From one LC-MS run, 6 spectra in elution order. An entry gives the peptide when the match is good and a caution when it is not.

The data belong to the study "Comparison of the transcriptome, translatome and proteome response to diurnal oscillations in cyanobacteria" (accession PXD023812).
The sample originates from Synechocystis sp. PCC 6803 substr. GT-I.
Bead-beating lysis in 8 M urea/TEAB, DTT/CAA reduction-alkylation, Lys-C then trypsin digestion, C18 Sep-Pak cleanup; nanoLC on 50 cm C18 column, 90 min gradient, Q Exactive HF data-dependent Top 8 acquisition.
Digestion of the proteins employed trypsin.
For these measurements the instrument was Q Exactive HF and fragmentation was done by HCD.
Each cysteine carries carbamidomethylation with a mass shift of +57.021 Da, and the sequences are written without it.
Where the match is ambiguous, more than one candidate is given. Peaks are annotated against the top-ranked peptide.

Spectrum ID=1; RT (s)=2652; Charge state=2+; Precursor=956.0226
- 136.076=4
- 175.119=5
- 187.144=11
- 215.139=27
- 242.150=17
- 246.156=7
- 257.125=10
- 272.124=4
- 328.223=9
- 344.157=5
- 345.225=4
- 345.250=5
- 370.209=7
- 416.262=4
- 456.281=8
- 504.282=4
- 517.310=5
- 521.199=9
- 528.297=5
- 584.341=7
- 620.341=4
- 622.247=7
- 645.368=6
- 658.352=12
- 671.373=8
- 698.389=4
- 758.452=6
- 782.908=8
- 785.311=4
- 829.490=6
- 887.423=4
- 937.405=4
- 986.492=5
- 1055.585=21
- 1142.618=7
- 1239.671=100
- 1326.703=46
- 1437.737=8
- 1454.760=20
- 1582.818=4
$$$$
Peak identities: y1 at 175.119 | y2 at 246.156 | y3 at 345.225 | y4 at 416.262 | y5 at 517.310 | y6 at 645.368 | y7 at 758.452 | y8 at 829.490 | y10 at 1055.585 | y10(2+) at 528.297 | y11 at 1142.618 | y12 at 1239.671 | y12(2+) at 620.341 | y13 at 1326.703 | y14 at 1454.760 | y15 at 1582.818 | b2 at 215.139 | b3 at 328.223 | b4 at 456.281 | b5 at 584.341 | b6 at 671.373 | y14-NH3 at 1437.737 | y15-H2O(2+) at 782.908 | a2 at 187.144 | internal LQ at 242.150 | internal QQ at 257.125 | internal SPS at 272.124 | internal QQS at 344.157 | internal LQQ at 370.209
Sequence: TLLQQSPSPEALQTAVAR via the M+1 peak, 0.99
Molecular formula: C82H140N24O28
Share of listed intensity explained: 86%
Protein: peptidoglycan lytic exotransglycosylase (mltA, Q55666)
Taxon: Synechocystis sp.

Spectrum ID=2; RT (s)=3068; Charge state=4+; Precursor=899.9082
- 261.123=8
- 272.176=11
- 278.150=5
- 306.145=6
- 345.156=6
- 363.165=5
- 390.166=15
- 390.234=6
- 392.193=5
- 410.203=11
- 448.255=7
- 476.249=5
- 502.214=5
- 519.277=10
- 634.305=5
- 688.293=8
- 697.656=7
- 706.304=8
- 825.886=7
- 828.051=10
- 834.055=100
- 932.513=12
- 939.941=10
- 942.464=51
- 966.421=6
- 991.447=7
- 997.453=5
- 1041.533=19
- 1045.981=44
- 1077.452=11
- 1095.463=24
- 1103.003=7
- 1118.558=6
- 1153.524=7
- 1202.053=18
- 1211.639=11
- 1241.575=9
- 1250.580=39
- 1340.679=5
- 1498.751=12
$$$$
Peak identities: y4 at 390.234 | y5 at 519.277 | y6 at 634.305 | y10 at 1118.558 | y14(2+) at 825.886 | y16(2+) at 939.941 | y17(2+) at 997.453 | y18(2+) at 1045.981 | y18(3+) at 697.656 | y19(2+) at 1103.003 | y20(2+) at 1153.524 | y21(2+) at 1202.053 | y22(2+) at 1250.580 | y22(3+) at 834.055 | b3 at 306.145 | b4 at 363.165 | b5 at 476.249 | b7 at 706.304 | b9 at 966.421 | b10 at 1095.463 | y22-H2O(2+) at 1241.575 | b4-H2O at 345.156 | b7-H2O at 688.293 | b10-H2O at 1077.452 | a3 at 278.150 | a5 at 448.255 | internal PY at 261.123 | internal PYE at 390.166 | internal PPTN at 410.203
Sequence: GFTGIDDPYEPPTNPDVECRTDLEELDESVGK via the M+2 peak, 0.99
Molecular formula: C153H232N38O60S
Share of listed intensity explained: 73%
Protein: Probable adenylyl-sulfate kinase (cysC, P72940)
Taxon: Synechocystis sp.

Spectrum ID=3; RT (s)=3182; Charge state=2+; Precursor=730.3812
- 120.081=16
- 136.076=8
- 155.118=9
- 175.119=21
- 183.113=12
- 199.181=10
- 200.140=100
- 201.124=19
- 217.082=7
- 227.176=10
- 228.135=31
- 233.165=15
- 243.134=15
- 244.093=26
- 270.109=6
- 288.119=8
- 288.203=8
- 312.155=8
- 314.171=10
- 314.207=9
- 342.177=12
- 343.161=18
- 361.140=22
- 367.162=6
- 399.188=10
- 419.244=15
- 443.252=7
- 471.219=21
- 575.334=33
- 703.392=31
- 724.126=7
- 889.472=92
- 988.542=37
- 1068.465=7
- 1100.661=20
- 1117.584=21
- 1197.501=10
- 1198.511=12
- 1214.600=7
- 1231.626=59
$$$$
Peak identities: y1 at 175.119 | y2 at 288.203 | y3 at 419.244 | y5 at 575.334 | y6 at 703.392 | y7 at 889.472 | y8 at 988.542 | y9 at 1117.584 | y10 at 1231.626 | b2 at 228.135 | b3 at 342.177 | b4 at 471.219 | y10-NH3 at 1214.600 | a2 at 200.140 | internal NE at 244.093 | internal NEV at 343.161
Sequence: NINEVWQGVMLR via the M+1 peak, 0.99
Molecular formula: C64H103N19O18S
Share of listed intensity explained: 67%
Protein: Uncharacterized ribonuclease sll1290 (sll1290, P73177)
Taxon: Synechocystis sp.

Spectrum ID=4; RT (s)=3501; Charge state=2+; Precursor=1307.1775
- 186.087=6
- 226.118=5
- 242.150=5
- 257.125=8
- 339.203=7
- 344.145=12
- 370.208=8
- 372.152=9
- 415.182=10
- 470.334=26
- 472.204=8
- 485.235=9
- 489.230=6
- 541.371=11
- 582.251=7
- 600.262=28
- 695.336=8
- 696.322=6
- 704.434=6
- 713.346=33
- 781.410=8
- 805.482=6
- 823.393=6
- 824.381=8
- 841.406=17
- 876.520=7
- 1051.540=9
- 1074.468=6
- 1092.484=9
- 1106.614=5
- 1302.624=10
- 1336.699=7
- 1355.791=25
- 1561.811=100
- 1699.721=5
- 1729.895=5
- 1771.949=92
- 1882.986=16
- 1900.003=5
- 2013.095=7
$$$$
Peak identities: y4 at 470.334 | y5 at 541.371 | y6 at 704.434 | y7 at 805.482 | y8 at 876.520 | y10 at 1106.614 | y12 at 1336.699 | y14 at 1561.811 | y14(2+) at 781.410 | y16 at 1771.949 | y17 at 1900.003 | y18 at 2013.095 | b3 at 344.145 | b4 at 415.182 | b5 at 472.204 | b6 at 600.262 | b7 at 713.346 | b8 at 841.406 | b10 at 1051.540 | y17-NH3 at 1882.986 | b6-H2O at 582.251 | b7-H2O at 695.336 | b7-NH3 at 696.322 | b8-H2O at 823.393 | b8-NH3 at 824.381 | internal GQ at 186.087 | internal QP at 226.118 | internal QL at 242.150 | internal AGQ at 257.125 | internal LQP at 339.203 | internal QLQ at 370.208 | internal DAGQ at 372.152
Sequence: DLDAGQLQPIPQTETEATYAPLLK via the M+1 peak, 0.99
Molecular formula: C116H186N28O40
Share of listed intensity explained: 87%
Protein: Methionyl-tRNA formyltransferase (fmt, Q55163)
Taxon: Synechocystis sp.

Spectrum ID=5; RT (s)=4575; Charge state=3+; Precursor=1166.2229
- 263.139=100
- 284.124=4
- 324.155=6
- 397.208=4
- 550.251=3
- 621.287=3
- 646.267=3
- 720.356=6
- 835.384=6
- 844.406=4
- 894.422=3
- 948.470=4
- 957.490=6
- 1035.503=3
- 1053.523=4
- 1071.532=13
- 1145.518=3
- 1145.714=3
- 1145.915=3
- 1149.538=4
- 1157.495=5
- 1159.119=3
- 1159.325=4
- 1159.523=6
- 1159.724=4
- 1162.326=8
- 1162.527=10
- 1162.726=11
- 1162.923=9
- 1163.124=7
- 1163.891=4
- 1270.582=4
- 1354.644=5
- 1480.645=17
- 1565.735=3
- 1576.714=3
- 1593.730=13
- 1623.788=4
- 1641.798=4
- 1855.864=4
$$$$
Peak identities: y2 at 263.139 | y17 at 1855.864 | b9 at 844.406 | b10 at 957.490 | b11 at 1071.532 | b14 at 1354.644 | b17 at 1641.798 | b11-H2O at 1053.523 | b17-H2O at 1623.788 | internal PGE at 284.124 | internal PPE at 324.155 | internal PGEL at 397.208 | internal PPEPE at 550.251 | internal PPEPEA at 621.287
Sequence: ISLVDSGN(deam)GINPGELSSPPEPEAVDLSNTDDIPF, 0.50

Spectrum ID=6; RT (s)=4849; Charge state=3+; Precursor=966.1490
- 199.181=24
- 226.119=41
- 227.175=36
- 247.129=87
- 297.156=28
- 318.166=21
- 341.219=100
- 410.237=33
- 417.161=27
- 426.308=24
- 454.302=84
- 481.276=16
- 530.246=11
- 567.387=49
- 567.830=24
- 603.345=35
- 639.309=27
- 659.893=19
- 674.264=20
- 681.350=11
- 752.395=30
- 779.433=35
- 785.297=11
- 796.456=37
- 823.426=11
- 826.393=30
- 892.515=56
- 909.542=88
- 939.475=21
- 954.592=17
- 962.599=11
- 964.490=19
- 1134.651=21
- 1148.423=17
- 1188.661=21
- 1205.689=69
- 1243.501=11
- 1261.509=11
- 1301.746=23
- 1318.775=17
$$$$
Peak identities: y2 at 247.129 | y3 at 318.166 | b2 at 227.175 | b3 at 341.219 | b4 at 454.302 | b5 at 567.387 | b7 at 796.456 | b8 at 909.542 | b10 at 1134.651 | b11 at 1205.689 | b12 at 1318.775 | b7-NH3 at 779.433 | b8-NH3 at 892.515 | b11-NH3 at 1188.661 | b12-NH3 at 1301.746 | a2 at 199.181 | a4 at 426.308 | internal PQ at 226.119 | internal PQA at 297.156 | internal LPQA at 410.237 | internal ATED at 417.161 | internal PQAIA at 481.276
Sequence: ILNLLNN(deam)LPQAIATEDLEDDDSGLALD, 0.45 or ILNLLN(deam)NLPQAIATEDLEDDDSGLALD, 0.40
The peaks do not settle the modification site.
Protein: Ribosome-binding factor A (rbfA, Q55625)
Taxon: Synechocystis sp.